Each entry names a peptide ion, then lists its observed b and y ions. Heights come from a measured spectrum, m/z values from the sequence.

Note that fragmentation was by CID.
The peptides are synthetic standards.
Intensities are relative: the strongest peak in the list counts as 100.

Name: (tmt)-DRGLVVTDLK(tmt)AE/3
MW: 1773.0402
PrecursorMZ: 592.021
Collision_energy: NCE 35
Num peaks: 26
219.10 1 y2
251.15 1 b2++
336.21 2 b4++
345.20 5 b1
385.74 5 b5++
402.74 2 y5++
435.27 8 b6++
485.80 8 b7++
501.30 2 b2
543.31 100 b8++
552.33 5 y8++
576.36 35 y3
599.85 3 b9++
637.38 2 y10++
671.40 4 b4
689.44 27 y4
715.43 6 y11++
770.47 8 b5
778.48 9 b10++
804.47 7 y5
814.00 2 b11++
869.54 3 b6
905.51 6 y6
970.59 1 b7
1004.58 3 y7
1085.62 3 b8

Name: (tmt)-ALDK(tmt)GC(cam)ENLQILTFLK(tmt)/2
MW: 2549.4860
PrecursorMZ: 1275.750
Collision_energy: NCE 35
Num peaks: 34
376.28 9 y1
489.36 14 y2
529.32 14 b3
602.90 1 y8++
636.43 15 y3
659.92 1 y9++
673.86 4 b8++
737.48 22 y4
794.43 7 b10++
850.56 32 y5
886.58 12 b4
907.52 8 b12++
943.60 5 b5
958.04 25 b13++
963.64 20 y6
1011.59 100 y13++
1031.57 13 b14++
1069.11 13 y14++
1088.12 15 b15++
1091.70 36 y7
1103.63 6 b6
1125.65 16 y15++
1204.79 26 y8
1232.67 55 b7
1318.83 24 y9
1346.71 18 b8
1447.87 7 y10
1459.80 15 b9
1587.86 22 b10
1607.90 8 y11
1664.92 20 y12
1700.94 24 b11
1814.02 31 b12
1915.07 14 b13

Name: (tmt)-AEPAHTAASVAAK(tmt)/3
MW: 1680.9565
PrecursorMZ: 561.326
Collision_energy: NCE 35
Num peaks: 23
224.16 4 y2++
368.20 10 b5++
376.28 30 y1
418.73 19 b6++
430.25 4 b2
447.31 62 y2
454.25 22 b7++
489.76 54 b8++
518.35 96 y3
527.30 3 b3
533.28 41 b9++
542.82 8 y9++
582.81 18 b10++
598.34 9 b4
617.42 22 y4
618.33 100 b11++
626.86 2 y11++
653.85 39 b12++
704.45 26 y5
735.40 6 b5
775.49 14 y6
846.52 7 y7
947.57 2 y8

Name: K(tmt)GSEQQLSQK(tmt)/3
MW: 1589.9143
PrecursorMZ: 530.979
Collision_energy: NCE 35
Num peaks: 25
252.67 2 y2++
296.19 3 y3++
316.18 2 b4++
352.73 11 y4++
376.28 47 y1
380.21 5 b5++
415.29 3 b2
416.76 12 y5++
444.24 23 b6++
480.79 5 y6++
500.78 100 b7++
502.32 4 b3
504.33 52 y2
544.30 36 b8++
545.31 4 y7++
588.82 1 y8++
591.37 70 y3
608.33 33 b9++
617.34 5 y9++
631.36 4 b4
704.45 18 y4
759.42 5 b5
832.51 3 y5
887.48 5 b6
1000.56 2 b7

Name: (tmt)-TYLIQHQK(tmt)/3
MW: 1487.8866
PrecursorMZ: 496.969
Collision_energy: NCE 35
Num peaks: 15
252.67 2 y2++
321.20 58 y3++
331.22 5 b1
376.28 100 y1
385.23 12 y4++
441.77 7 y5++
504.33 58 y2
557.32 30 b7++
579.85 6 y7++
607.37 56 b3
641.39 48 y3
720.45 45 b4
769.45 2 y4
848.51 60 b5
985.57 1 b6

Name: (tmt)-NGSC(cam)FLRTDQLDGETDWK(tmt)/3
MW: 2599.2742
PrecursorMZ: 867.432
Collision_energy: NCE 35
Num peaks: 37
344.21 2 b1
376.28 10 y1
389.72 1 y4++
401.23 1 b2
488.27 2 b3
532.78 3 b7++
562.36 40 y2
583.30 2 b8++
640.82 32 b9++
648.30 4 b4
677.38 4 y3
704.85 6 b10++
718.35 1 y10++
761.39 6 b11++
768.87 1 y11++
778.43 9 y4
795.37 6 b5
818.90 100 b12++
846.92 30 y12++
847.41 6 b13++
903.47 3 y13++
907.47 3 y5
908.45 4 b6
911.93 5 b14++
962.46 3 b15++
964.49 37 y6
977.00 1 y14++
1019.97 63 b16++
1079.52 5 y7
1100.53 1 y16++
1113.01 2 b17++
1129.04 3 y17++
1165.60 1 b8
1192.60 2 y8
1280.63 3 b9
1320.66 7 y9
1636.80 1 b12

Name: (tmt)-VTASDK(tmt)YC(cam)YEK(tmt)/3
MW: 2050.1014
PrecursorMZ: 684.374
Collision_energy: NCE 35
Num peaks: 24
329.24 21 b1
376.28 33 y1
430.29 12 b2
496.24 1 y5++
501.32 10 b3
505.32 13 y2
530.82 23 b6++
588.36 7 b4
612.36 26 b7++
668.38 20 y3
674.87 100 y6++
692.37 1 b8++
703.38 93 b5
732.38 10 y7++
773.90 2 b9++
775.90 13 y8++
811.42 28 y9++
828.41 18 y4
838.42 27 b10++
861.94 73 y10++
991.48 14 y5
1060.64 1 b6
1223.70 1 b7
1348.73 2 y6

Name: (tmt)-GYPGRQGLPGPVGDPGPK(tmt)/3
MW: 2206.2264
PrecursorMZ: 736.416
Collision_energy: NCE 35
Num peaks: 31
287.19 2 b1
376.28 3 y1
450.26 4 b2
473.33 8 y2
498.29 1 y8++
529.80 4 b8++
530.35 3 y3
575.33 6 y10++
606.84 2 b10++
627.40 83 y4
631.87 1 y11++
655.36 2 b11++
660.38 1 y12++
704.90 11 b12++
724.41 9 y13++
742.43 3 y5
760.43 4 b5
790.92 100 b14++
799.45 2 y6
802.46 2 y14++
830.97 1 y15++
839.45 2 b15++
867.96 1 b16++
879.50 3 y16++
898.52 1 y7
916.49 2 b17++
961.03 2 y17++
995.57 1 y8
1058.59 6 b8
1149.65 2 y10
1580.84 3 b14

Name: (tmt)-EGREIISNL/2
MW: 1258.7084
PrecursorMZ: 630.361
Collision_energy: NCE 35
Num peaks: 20
246.14 6 y2
333.18 8 y3
351.19 43 b4++
359.21 26 b1
407.73 44 b5++
416.23 6 b2
446.26 3 y4
464.28 37 b6++
507.79 36 b7++
559.34 4 y5
564.81 100 b8++
572.34 11 b3
688.39 2 y6
701.38 15 b4
814.46 16 b5
844.49 3 y7
901.51 47 y8
927.55 31 b6
1014.58 12 b7
1128.62 5 b8

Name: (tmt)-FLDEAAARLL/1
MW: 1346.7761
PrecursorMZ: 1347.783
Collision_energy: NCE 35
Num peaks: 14
472.32 1 y4
490.32 3 b2
543.36 2 y5
605.35 28 b3
614.40 27 y6
734.39 12 b4
743.44 100 y7
805.43 14 b5
858.47 7 y8
876.47 20 b6
947.50 18 b7
971.55 3 y9
1103.60 39 b8
1216.69 20 b9

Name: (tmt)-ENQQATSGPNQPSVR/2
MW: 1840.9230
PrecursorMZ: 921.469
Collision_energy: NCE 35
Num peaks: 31
274.19 2 y2
359.21 11 b1
361.22 4 y3
427.73 7 y8++
458.27 62 y4
473.26 26 b2
521.77 4 y10++
586.33 12 y5
601.31 26 b3
621.32 2 y12++
700.37 2 y6
729.37 83 b4
742.37 8 y14++
797.43 45 y7
800.41 60 b5
854.45 100 y8
901.46 52 b6
941.48 48 y9
988.49 45 b7
1042.53 81 y10
1045.51 43 b8
1113.56 95 y11
1142.56 5 b9
1241.62 47 y12
1256.61 16 b10
1369.68 28 y13
1384.67 91 b11
1481.72 2 b12
1483.72 47 y14
1568.75 5 b13
1667.82 38 b14

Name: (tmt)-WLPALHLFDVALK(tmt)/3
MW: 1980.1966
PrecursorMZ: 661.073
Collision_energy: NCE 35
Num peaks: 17
376.28 14 y1
461.28 11 y6++
489.36 30 y2
517.83 4 y7++
530.83 2 b7++
659.47 5 y4
661.88 42 b9++
711.41 36 b10++
726.94 2 y11++
746.93 35 b11++
774.49 51 y5
783.48 5 y12++
803.47 7 b12++
810.51 100 b5
921.56 72 y6
947.57 7 b6
1034.64 23 y7

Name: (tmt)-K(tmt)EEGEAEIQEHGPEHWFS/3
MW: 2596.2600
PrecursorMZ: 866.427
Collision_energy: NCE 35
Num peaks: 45
358.74 8 b2++
423.26 12 b3++
430.19 2 y7++
439.20 2 y3
451.77 6 b4++
498.72 2 y8++
516.29 25 b5++
551.81 17 b6++
563.24 4 y9++
576.26 10 y4
587.43 13 b1
616.33 48 b7++
627.27 4 y10++
672.87 42 b8++
683.81 6 y11++
705.30 17 y5
716.47 17 b2
736.90 42 b9++
748.33 6 y12++
801.42 100 b10++
802.35 25 y6
845.51 37 b3
848.37 25 y14++
869.95 23 b11++
876.88 4 y15++
898.46 46 b12++
902.53 4 b4
941.41 4 y16++
946.99 8 b13++
996.43 19 y8
1005.93 4 y17++
1011.51 63 b14++
1031.58 12 b5
1080.04 40 b15++
1102.61 4 b6
1125.47 6 y9
1173.08 4 b16++
1231.66 13 b7
1246.62 6 b17++
1253.53 2 y10
1344.74 10 b8
1366.62 4 y11
1472.80 4 b9
1566.70 2 y13
1601.84 6 b10

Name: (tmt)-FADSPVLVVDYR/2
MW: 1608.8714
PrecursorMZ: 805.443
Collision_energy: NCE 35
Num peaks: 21
338.18 79 y2
377.24 10 b1
448.28 9 b2
453.21 2 y3
552.28 3 y4
563.30 96 b3
650.33 15 b4
651.35 5 y5
747.39 15 b5
764.43 4 y6
846.46 16 b6
863.50 2 y7
959.54 17 b7
960.55 18 y8
1047.58 87 y9
1058.61 17 b8
1157.68 9 b9
1162.61 9 y10
1233.65 11 y11
1272.70 100 b10
1435.77 3 b11